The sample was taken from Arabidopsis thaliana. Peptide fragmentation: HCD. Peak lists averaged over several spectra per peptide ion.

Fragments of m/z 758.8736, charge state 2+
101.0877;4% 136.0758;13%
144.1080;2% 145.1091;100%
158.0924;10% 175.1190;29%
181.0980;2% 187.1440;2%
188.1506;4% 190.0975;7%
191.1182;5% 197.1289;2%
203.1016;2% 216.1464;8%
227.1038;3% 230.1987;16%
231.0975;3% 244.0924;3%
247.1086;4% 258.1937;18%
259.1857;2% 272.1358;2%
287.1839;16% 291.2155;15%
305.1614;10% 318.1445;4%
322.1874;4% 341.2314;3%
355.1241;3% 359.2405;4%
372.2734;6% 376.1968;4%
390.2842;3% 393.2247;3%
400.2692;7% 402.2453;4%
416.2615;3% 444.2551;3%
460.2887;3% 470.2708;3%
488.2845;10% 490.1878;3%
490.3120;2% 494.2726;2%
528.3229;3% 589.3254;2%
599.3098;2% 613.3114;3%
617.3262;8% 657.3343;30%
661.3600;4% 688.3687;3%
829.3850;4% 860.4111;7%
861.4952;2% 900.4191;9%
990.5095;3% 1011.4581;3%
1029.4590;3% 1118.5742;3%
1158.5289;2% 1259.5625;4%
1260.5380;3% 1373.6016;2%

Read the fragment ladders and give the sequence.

Charge 2+ and m/z 758.8736 put the neutral mass of the precursor at 1515.733 Da.

Here is the y series, read from the C-terminus and starting from water plus a proton (19.018):
y1 175.1190: +156.1012 = R
y2 322.1874: +147.0684 = F
y3 393.2247: +71.0373 = A
y4 494.2726: +101.0479 = T
y5 657.3343: +163.0617 = Y
y7 829.3850: +172.0507 = a gap (could be D + G, in either order)
y8 900.4191: +71.0341 = A
y9 1029.4590: +129.0399 = E
y11 1259.5625: +230.1035 = a gap (could be E + T, or M + V, in either order)
Step from the last y ion to MH+: 257.18 = L/I with the terminal +144.10

b ions, from the N-terminus, starting at a proton (1.007):
b1 258.1937: +257.1864 = L/I with the terminal +144.10
b2 359.2405: +101.0468 = T
b3 488.2845: +129.0440 = E
b4 617.3262: +129.0417 = E
b5 688.3687: +71.0425 = A
b7 860.4111: +172.0424 = a gap (could be D + G, in either order)

Reading, N- to C-terminus: (itraq4)-LTEEA<172.0424>YTAFR (unresolved stretches are given as masses). I and L are not distinguished.

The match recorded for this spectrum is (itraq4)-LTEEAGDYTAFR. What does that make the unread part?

172.0424 Da is GD, whose residues add up to 172.048.
Calculated mass 1515.733 Da; observed 1515.733 Da.

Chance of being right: 0.99
Labelled peaks: y1 = 175.1190, y2 = 322.1874, y3 = 393.2247, y4 = 494.2726, y5 = 657.3343, y7 = 829.3850, y8 = 900.4191, y9 = 1029.4590, y11 = 1259.5625, b1 = 258.1937, b2 = 359.2405, b3 = 488.2845, b4 = 617.3262, b5 = 688.3687, b7 = 860.4111, y1-17 = 158.0924, y2-17 = 305.1614, y3-17 = 376.1968, y9-18 = 1011.4581, b2-18 = 341.2314, b3-18 = 470.2708, b4-18 = 599.3098, a1 = 230.1987, a3 = 460.2887, a4 = 589.3254, int(TE-28) = 203.1016, int(TE) = 231.0975, int(AGD) = 244.0924, Y immonium = 136.0758, tag ion = 145.1091